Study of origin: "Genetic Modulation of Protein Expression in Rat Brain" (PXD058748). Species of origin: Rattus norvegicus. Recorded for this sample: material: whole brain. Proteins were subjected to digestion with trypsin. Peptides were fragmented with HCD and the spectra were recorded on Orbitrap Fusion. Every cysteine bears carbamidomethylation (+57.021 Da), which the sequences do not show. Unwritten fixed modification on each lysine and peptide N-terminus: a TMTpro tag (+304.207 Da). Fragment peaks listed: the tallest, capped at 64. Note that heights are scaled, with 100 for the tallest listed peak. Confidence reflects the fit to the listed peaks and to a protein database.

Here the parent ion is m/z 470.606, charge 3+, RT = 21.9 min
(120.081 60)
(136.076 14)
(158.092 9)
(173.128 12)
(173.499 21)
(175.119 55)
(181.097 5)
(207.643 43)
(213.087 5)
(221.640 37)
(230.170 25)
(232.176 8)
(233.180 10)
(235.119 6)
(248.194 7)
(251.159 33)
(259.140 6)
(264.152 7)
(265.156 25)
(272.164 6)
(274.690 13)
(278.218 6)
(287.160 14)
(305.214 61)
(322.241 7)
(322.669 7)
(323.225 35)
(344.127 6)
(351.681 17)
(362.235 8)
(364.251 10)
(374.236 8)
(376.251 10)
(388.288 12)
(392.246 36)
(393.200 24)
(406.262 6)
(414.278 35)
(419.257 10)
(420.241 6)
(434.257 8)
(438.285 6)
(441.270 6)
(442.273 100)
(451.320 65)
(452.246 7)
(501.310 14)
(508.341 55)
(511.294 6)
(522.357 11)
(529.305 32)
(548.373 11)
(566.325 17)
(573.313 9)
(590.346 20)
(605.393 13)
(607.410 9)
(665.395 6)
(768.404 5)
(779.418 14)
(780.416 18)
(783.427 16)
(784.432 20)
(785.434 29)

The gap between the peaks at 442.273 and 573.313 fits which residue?
Taking the difference yields 131.040, in agreement with methionine (M), residue mass 131.040.

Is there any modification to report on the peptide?
No modifications to list.

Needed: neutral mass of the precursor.
It comes to 1408.796 Da, via (m/z − 1.00728) × 3.

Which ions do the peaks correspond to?
221.640 b1++, 287.160 b2++, 305.214 whole tag, 351.681 b3++, 393.200 b4-H2O++, 414.278 a1, 419.257 y5++, 442.273 b1, 451.320 y1, 508.341 y2, 573.313 b2, 607.410 y3

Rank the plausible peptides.
1) HMETVGK 0.99

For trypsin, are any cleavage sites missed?
The peptide contains none.